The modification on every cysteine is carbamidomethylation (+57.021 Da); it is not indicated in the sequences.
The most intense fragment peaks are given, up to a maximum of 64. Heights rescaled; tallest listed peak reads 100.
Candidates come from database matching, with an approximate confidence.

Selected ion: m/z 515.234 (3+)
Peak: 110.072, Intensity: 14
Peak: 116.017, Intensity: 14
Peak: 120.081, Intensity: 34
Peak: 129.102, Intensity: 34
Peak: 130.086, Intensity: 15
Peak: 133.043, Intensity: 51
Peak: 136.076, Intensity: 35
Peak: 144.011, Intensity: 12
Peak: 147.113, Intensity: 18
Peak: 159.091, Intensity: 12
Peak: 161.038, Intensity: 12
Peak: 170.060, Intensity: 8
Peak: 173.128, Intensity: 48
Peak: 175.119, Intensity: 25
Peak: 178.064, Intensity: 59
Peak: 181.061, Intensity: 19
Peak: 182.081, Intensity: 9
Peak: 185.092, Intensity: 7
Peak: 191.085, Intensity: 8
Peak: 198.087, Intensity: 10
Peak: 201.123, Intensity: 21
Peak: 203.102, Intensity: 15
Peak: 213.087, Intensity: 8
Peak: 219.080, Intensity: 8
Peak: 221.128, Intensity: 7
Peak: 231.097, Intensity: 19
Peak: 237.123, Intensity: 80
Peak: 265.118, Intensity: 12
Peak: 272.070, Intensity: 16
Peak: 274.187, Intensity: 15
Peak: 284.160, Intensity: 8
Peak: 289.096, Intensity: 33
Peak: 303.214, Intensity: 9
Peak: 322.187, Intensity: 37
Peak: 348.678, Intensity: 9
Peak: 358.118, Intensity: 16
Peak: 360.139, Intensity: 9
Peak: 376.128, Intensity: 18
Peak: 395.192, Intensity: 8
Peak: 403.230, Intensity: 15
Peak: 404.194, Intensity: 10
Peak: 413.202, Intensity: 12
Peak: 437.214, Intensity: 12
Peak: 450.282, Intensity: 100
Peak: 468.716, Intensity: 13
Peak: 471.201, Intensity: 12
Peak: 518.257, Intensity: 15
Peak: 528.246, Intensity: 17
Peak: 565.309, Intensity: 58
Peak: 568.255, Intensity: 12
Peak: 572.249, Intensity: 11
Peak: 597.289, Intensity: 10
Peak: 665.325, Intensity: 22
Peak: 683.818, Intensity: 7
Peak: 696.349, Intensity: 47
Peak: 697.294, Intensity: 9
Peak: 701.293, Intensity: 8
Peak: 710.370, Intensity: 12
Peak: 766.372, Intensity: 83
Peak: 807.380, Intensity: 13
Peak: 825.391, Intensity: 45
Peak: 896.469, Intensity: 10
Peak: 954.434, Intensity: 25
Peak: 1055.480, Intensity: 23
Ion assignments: 147.113 [y1 +K]; 303.214 [y2 +R]; 450.282 [y3 +F]; 565.309 [y4 +D]; 696.349 [y5 +M]; 348.678 [y5²⁺]; 825.391 [y6 +E]; 413.202 [y6²⁺]; 954.434 [y7 +E]; 1055.480 [y8 +T]; 528.246 [y8²⁺]; 289.096 [b2 +CQ]; 376.128 [b3 +S]; 129.102 [y1-H2O]; 130.086 [y1-NH3]; 807.380 [y6-H2O]; 404.194 [y6-H2O²⁺]; 468.716 [y7-H2O²⁺]; 683.818 [y11-NH3²⁺]; 272.070 [b2-NH3]; 358.118 [b3-H2O]; 471.201 [b4-H2O]; 572.249 [b5-H2O]; 701.293 [b6-H2O]; 133.043 [a1]; 173.128 [internal-SL-CO]; 201.123 [internal-SL]; 203.102 [internal-TE-CO]; 213.087 [internal-TE-H2O]; 231.097 [internal-TE]; 360.139 [internal-TEE]; 120.081 [imm(F)]
Ranking:
1. CQSLTEEMDFRK (prob. 99%)
Mods: only the fixed ones; Elemental formula: C63H102N18O23S2; Bond coverage: 10 of 11; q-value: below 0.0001; Protein match: Lamin B1 (lmnb1, A0A8P4JWV4); Location: 195-206; Neutral mass: 1542.680 Da; Order taken from the database: C1-Q2

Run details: The sample comes from Dicentrarchus labrax. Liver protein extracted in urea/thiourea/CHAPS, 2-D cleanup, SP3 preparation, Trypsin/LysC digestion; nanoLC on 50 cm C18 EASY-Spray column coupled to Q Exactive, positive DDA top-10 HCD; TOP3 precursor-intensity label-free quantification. Experimental condition: material: liver; time: 85 days of feeding. Digested with trypsin. Acquisition instrument: Q Exactive.